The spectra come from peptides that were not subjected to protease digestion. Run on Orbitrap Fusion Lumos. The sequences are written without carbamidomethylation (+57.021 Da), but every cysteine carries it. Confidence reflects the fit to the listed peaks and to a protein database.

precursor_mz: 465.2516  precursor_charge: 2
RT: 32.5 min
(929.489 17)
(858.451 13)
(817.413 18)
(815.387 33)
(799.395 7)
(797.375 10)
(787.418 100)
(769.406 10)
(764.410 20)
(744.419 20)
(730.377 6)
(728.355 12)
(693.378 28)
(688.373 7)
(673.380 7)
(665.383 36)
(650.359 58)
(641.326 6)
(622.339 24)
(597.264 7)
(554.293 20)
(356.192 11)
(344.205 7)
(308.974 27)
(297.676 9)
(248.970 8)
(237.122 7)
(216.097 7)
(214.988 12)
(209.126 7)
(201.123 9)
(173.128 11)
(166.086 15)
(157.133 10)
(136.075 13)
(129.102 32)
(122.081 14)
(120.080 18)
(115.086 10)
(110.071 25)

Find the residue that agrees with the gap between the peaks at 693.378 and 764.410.
Difference 71.032, in line with alanine (A) (residue mass 71.037).

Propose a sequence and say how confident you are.
AAHSRGLAF
ID confidence: 99%

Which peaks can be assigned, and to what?
787.418	y7
650.359	y6
665.383	a7
693.378	b7
110.071	imm. H
764.410	b8
120.080	imm. F
929.489	p
166.086	y1
858.451	y8
769.406	y7-H2O
115.086	a2
237.122	y2

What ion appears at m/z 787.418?
m/z 787.418 represents y7, namely the last 7 residues (HSRGLAF), charge 1+.